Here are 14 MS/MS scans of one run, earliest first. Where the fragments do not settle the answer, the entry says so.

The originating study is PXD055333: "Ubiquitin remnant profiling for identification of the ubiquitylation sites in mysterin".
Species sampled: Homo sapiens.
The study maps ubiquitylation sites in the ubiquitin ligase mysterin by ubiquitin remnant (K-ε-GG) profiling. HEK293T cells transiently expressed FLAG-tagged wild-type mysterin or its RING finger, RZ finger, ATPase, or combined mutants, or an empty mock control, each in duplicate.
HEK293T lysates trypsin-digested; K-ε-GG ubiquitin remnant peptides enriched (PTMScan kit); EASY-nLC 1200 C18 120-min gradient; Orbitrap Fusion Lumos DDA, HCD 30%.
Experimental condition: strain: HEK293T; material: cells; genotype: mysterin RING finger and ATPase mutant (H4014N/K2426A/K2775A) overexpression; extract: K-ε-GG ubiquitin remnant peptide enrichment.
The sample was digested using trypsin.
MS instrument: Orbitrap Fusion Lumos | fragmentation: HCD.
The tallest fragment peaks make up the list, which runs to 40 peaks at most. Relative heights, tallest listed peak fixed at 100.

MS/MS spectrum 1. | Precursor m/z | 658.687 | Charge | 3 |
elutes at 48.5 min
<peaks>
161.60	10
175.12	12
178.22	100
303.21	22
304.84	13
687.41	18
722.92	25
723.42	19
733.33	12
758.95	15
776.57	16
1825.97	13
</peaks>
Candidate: ETNNAAIIMKIDK(gg)DKR
Confidence: low
Lower-ranked matches: ETNNAAIIMK(gg)IDKDKR (very low)
Taxon: Homo sapiens
Fragment annotation, taking the likeliest candidate:
<peaks>
161.60	10 ?
175.12	12 y1
178.22	100 ?
303.21	22 y2
304.84	13 ?
687.41	18 y10^2
722.92	25 y11^2
723.42	19 ?
733.33	12 ?
758.95	15 ?
776.57	16 ?
1825.97	13 ?
</peaks>

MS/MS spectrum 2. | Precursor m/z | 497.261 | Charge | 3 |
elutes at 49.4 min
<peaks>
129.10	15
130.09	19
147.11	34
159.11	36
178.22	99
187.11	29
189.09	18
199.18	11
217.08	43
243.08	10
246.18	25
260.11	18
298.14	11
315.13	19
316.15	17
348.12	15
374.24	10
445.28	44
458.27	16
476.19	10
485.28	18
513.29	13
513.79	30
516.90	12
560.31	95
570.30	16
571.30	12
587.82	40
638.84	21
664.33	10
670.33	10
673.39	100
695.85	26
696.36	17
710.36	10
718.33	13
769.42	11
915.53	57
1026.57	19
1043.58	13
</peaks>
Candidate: VSEMQK(gg)LDAQVK
Confidence: very high
Lower-ranked matches: none
Intensity explained: 73% | Bonds covered: 11 of 11 | Taxon: Homo sapiens | Order not fixed by the main ion series: none
Fragment annotation:
<peaks>
129.10	15 y1-H2O
130.09	19 y1-NH3
147.11	34 y1
159.11	36 a2
178.22	99 ?
187.11	29 b2
189.09	18 int. SE-CO
199.18	11 ?
217.08	43 int. SE
243.08	10 ?
246.18	25 y2
260.11	18 int. MQ
298.14	11 b3-H2O
315.13	19 int. DAQ
316.15	17 b3
348.12	15 int. SEM
374.24	10 y3
445.28	44 y4
458.27	16 y7^2
476.19	10 ?
485.28	18 ?
513.29	13 y8-H2O^2
513.79	30 y8-NH3^2
516.90	12 ?
560.31	95 y5
570.30	16 ?
571.30	12 ?
587.82	40 y9^2
638.84	21 ?
664.33	10 ?
670.33	10 ?
673.39	100 y6
695.85	26 y11^2
696.36	17 ?
710.36	10 ?
718.33	13 ?
769.42	11 ?
915.53	57 y7
1026.57	19 y8-NH3
1043.58	13 y8
</peaks>

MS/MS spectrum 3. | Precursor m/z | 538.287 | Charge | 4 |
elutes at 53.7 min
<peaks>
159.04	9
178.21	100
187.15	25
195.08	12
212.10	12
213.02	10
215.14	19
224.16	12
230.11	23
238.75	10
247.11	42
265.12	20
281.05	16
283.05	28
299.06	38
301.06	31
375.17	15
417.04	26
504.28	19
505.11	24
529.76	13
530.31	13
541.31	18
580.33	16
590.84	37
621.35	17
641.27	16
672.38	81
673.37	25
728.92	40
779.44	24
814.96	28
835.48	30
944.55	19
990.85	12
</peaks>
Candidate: EYTQATIYVHK(gg)VVDNKK
Confidence: high
Lower-ranked matches: none
Intensity explained: 33% | Bonds covered: 8 of 16 | Taxon: Homo sapiens | Order not fixed by the main ion series: E1-Q4, K11-V13, D14-K17
Fragment annotation:
<peaks>
159.04	9 ?
178.21	100 ?
187.15	25 ?
195.08	12 ?
212.10	12 ?
213.02	10 ?
215.14	19 ?
224.16	12 ?
230.11	23 ?
238.75	10 ?
247.11	42 ?
265.12	20 a2
281.05	16 ?
283.05	28 ?
299.06	38 ?
301.06	31 ?
375.17	15 ?
417.04	26 ?
504.28	19 y4
505.11	24 ?
529.76	13 ?
530.31	13 ?
541.31	18 y8^2
580.33	16 ?
590.84	37 y9^2
621.35	17 ?
641.27	16 ?
672.38	81 y10^2
673.37	25 ?
728.92	40 y11^2
779.44	24 y12^2
814.96	28 y13^2
835.48	30 ?
944.55	19 y7
990.85	12 ?
</peaks>

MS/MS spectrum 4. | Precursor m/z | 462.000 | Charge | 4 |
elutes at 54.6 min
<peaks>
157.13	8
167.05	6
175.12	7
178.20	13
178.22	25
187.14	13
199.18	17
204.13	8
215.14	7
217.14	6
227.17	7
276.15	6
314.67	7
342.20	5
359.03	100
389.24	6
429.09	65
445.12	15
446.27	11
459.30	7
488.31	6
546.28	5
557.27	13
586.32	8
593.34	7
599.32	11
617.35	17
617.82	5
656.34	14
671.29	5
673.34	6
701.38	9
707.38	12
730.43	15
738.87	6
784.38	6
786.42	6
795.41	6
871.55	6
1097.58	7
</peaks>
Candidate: AALLNQHYQVNFK(gg)GK
Confidence: high
Lower-ranked matches: none
Intensity explained: 13% | Bonds covered: 8 of 14 | Taxon: Homo sapiens | Order not fixed by the main ion series: A1-L3, N5-Q6, Y8-V10, G14-K15
Fragment annotation:
<peaks>
157.13	8 ?
167.05	6 ?
175.12	7 ?
178.20	13 ?
178.22	25 ?
187.14	13 ?
199.18	17 ?
204.13	8 y2
215.14	7 ?
217.14	6 ?
227.17	7 ?
276.15	6 ?
314.67	7 ?
342.20	5 ?
359.03	100 ?
389.24	6 ?
429.09	65 ?
445.12	15 ?
446.27	11 y3
459.30	7 ?
488.31	6 ?
546.28	5 ?
557.27	13 ?
586.32	8 ?
593.34	7 y4
599.32	11 ?
617.35	17 ?
617.82	5 y9^2
656.34	14 ?
671.29	5 ?
673.34	6 y10-NH3^2
701.38	9 ?
707.38	12 y5
730.43	15 ?
738.87	6 y11^2
784.38	6 ?
786.42	6 ?
795.41	6 y12^2
871.55	6 ?
1097.58	7 y8
</peaks>

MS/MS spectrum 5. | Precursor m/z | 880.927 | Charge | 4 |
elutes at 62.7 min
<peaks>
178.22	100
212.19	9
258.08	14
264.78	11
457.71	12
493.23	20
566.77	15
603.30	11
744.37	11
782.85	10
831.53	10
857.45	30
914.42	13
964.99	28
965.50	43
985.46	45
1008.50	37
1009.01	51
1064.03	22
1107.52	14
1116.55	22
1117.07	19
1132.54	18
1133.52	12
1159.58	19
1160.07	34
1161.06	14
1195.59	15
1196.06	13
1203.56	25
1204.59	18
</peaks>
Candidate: LQREEEEAFASSQSSQGAQSLTFSKFEEK(gg)K
Confidence: low
Lower-ranked matches: LQREEEEAFASSQSSQGAQSLTFSK(gg)FEEKK (very low)
Taxon: Homo sapiens
Fragment annotation, taking the likeliest candidate:
<peaks>
178.22	100 ?
212.19	9 ?
258.08	14 ?
264.78	11 ?
457.71	12 b7^2
493.23	20 b8^2
566.77	15 b9^2
603.30	11 ?
744.37	11 y19^3
782.85	10 ?
831.53	10 ?
857.45	30 y14^2
914.42	13 b7
964.99	28 y16^2
965.50	43 y16^2 isotope
985.46	45 b8
1008.50	37 y17^2
1009.01	51 y17^2 isotope
1064.03	22 y18-NH3^2
1107.52	14 y19-NH3^2
1116.55	22 ?
1117.07	19 ?
1132.54	18 b9
1133.52	12 ?
1159.58	19 y20^2
1160.07	34 y20^2 isotope
1161.06	14 ?
1195.59	15 ?
1196.06	13 ?
1203.56	25 b10
1204.59	18 ?
</peaks>

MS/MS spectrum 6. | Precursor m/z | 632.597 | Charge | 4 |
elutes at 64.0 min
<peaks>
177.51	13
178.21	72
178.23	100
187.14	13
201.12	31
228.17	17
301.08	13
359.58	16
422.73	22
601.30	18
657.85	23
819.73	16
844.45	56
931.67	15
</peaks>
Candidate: VKTLTGK(gg)EIEIDIEPTDKVER
Confidence: low
Lower-ranked matches: VK(gg)TLTGKEIEIDIEPTDKVER (very low)
Fragment annotation, taking the likeliest candidate:
<peaks>
177.51	13 ?
178.21	72 ?
178.23	100 ?
187.14	13 ?
201.12	31 ?
228.17	17 b2
301.08	13 ?
359.58	16 ?
422.73	22 y7^2
601.30	18 y10^2
657.85	23 y11^2
819.73	16 ?
844.45	56 y7
931.67	15 ?
</peaks>

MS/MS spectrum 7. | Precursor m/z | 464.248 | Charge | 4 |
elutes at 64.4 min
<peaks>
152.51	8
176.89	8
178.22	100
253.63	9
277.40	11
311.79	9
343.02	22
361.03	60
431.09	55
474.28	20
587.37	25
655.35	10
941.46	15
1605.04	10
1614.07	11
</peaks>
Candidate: AEEHNIVFMPVIGK(gg)R
Confidence: low
Lower-ranked matches: none
Fragment annotation:
<peaks>
152.51	8 ?
176.89	8 ?
178.22	100 ?
253.63	9 ?
277.40	11 ?
311.79	9 ?
343.02	22 ?
361.03	60 ?
431.09	55 ?
474.28	20 y3
587.37	25 y4
655.35	10 ?
941.46	15 ?
1605.04	10 ?
1614.07	11 ?
</peaks>

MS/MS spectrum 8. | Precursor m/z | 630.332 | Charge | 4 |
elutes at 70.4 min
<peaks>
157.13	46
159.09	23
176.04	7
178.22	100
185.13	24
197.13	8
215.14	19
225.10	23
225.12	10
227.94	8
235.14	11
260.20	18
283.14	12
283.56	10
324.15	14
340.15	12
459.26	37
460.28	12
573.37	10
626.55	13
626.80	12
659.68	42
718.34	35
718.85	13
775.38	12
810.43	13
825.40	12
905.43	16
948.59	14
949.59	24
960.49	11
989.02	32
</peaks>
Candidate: ALELDPDNETYKSNLK(gg)IAELK
Confidence: low
Lower-ranked matches: ALELDPDNETYK(gg)SNLKIAELK (very low)
Taxon: Homo sapiens
Fragment annotation, taking the likeliest candidate:
<peaks>
157.13	46 a2
159.09	23 ?
176.04	7 ?
178.22	100 ?
185.13	24 b2
197.13	8 ?
215.14	19 ?
225.10	23 ?
225.12	10 ?
227.94	8 ?
235.14	11 ?
260.20	18 y2
283.14	12 ?
283.56	10 ?
324.15	14 ?
340.15	12 ?
459.26	37 ?
460.28	12 y4
573.37	10 y5
626.55	13 ?
626.80	12 ?
659.68	42 y16^3
718.34	35 ?
718.85	13 ?
775.38	12 ?
810.43	13 ?
825.40	12 ?
905.43	16 ?
948.59	14 ?
949.59	24 ?
960.49	11 ?
989.02	32 y16^2
</peaks>

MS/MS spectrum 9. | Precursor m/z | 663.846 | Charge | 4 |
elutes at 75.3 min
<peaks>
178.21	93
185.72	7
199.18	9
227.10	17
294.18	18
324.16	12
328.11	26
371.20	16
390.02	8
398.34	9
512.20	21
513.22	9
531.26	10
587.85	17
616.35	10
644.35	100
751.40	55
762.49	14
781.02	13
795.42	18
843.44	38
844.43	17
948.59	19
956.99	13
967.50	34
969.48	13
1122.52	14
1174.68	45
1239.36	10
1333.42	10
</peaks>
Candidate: KLEC(cam)LPPEPSPDDPESVK(gg)IIFK
Confidence: high
Lower-ranked matches: none
Intensity explained: 65% | Bonds covered: 9 of 21 | Taxon: Homo sapiens | Order not fixed by the main ion series: K1-C4, P7-E8, P9-S10, P11-D13, P14-E15, S16-V17, K18-I20, F21-K22
Fragment annotation:
<peaks>
178.21	93 ?
185.72	7 ?
199.18	9 ?
227.10	17 int. PE
294.18	18 y2
324.16	12 int. PPE
328.11	26 int. PDD
371.20	16 b6^2
390.02	8 ?
398.34	9 ?
512.20	21 int. PSPDD
513.22	9 ?
531.26	10 b4
587.85	17 y9^2
616.35	10 a5
644.35	100 b5
751.40	55 y12^2
762.49	14 y5
781.02	13 ?
795.42	18 ?
843.44	38 y14^2
844.43	17 ?
948.59	19 y7
956.99	13 ?
967.50	34 b8
969.48	13 ?
1122.52	14 ?
1174.68	45 y9
1239.36	10 ?
1333.42	10 ?
</peaks>

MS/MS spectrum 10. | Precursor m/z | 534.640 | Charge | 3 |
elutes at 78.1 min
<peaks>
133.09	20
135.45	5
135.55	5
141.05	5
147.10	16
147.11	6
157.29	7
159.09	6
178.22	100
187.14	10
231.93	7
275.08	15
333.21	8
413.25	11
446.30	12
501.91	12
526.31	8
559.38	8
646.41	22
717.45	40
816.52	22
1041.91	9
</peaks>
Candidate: NC(cam)VK(gg)GLVASLISVK
Confidence: very high
Lower-ranked matches: none
Intensity explained: 41% | Bonds covered: 8 of 13 | Taxon: Homo sapiens | Order not fixed by the main ion series: N1-C2, V3-L6, S12-V13
Fragment annotation:
<peaks>
133.09	20 ?
135.45	5 ?
135.55	5 ?
141.05	5 ?
147.10	16 ?
147.11	6 y1
157.29	7 ?
159.09	6 ?
178.22	100 ?
187.14	10 ?
231.93	7 ?
275.08	15 b2
333.21	8 y3
413.25	11 int. K(gg)GL
446.30	12 y4
501.91	12 ?
526.31	8 ?
559.38	8 y5
646.41	22 y6
717.45	40 y7
816.52	22 y8
1041.91	9 ?
</peaks>

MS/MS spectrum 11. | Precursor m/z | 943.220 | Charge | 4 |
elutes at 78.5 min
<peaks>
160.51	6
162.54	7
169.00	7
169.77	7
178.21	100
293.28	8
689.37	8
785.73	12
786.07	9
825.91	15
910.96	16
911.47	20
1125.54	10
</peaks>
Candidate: AVEFK(gg)VVETDPSPYC(cam)IVAPDTVIHC(cam)EGEPIKR
Confidence: low
Lower-ranked matches: none
Fragment annotation:
<peaks>
160.51	6 ?
162.54	7 ?
169.00	7 ?
169.77	7 ?
178.21	100 ?
293.28	8 ?
689.37	8 b5
785.73	12 ?
786.07	9 ?
825.91	15 y14^2
910.96	16 y16^2
911.47	20 y16^2 isotope
1125.54	10 y9
</peaks>

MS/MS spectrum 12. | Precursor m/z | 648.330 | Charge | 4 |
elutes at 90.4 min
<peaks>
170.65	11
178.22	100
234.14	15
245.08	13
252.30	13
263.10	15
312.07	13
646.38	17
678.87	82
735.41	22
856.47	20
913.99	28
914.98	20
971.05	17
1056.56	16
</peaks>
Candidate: FDEC(cam)VLDK(gg)LGWVRPDLGELSK
Confidence: high
Lower-ranked matches: none
Intensity explained: 50% | Bonds covered: 7 of 20 | Taxon: Homo sapiens | Order not fixed by the main ion series: F1-D2, E3-L6, G10-D15, L16-L19, S20-K21
Fragment annotation:
<peaks>
170.65	11 ?
178.22	100 ?
234.14	15 y2
245.08	13 ?
252.30	13 ?
263.10	15 b2
312.07	13 ?
646.38	17 y6
678.87	82 y12^2
735.41	22 y13^2
856.47	20 y14^2
913.99	28 y15^2
914.98	20 ?
971.05	17 ?
1056.56	16 ?
</peaks>

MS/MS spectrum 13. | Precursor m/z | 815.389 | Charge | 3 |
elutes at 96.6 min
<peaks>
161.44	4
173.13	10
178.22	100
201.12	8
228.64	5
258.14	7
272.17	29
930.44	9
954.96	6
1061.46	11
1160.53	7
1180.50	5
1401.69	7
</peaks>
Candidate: SLGADFTFGFIQVMDGEK(gg)DPR
Confidence: high
Lower-ranked matches: none
Intensity explained: 42% | Bonds covered: 7 of 20 | Taxon: Homo sapiens | Order not fixed by the main ion series: S1-L2, A4-F10, I11-Q12, D15-D19, P20-R21
Fragment annotation:
<peaks>
161.44	4 ?
173.13	10 a2
178.22	100 ?
201.12	8 b2
228.64	5 ?
258.14	7 b3
272.17	29 y2
930.44	9 y7
954.96	6 ?
1061.46	11 y8
1160.53	7 y9
1180.50	5 ?
1401.69	7 y11
</peaks>

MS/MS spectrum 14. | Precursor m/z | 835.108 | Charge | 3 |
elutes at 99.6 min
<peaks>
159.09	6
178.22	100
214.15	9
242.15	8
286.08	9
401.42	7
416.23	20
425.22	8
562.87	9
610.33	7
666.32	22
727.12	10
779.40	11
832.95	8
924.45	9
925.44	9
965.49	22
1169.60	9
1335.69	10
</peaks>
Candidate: QIWTVNEALIQK(gg)WLSYPSGR
Confidence: high
Lower-ranked matches: none
Intensity explained: 45% | Bonds covered: 6 of 19 | Taxon: Homo sapiens | Order not fixed by the main ion series: Q1-I2, W3-I10, Q11-K12, S15-Y16, P17-R20
Fragment annotation:
<peaks>
159.09	6 immonium W
178.22	100 ?
214.15	9 a2
242.15	8 b2
286.08	9 ?
401.42	7 ?
416.23	20 y4
425.22	8 ?
562.87	9 ?
610.33	7 b5-H2O
666.32	22 y6
727.12	10 ?
779.40	11 y7
832.95	8 ?
924.45	9 b8-H2O
925.44	9 b8-NH3
965.49	22 y8
1169.60	9 ?
1335.69	10 y10
</peaks>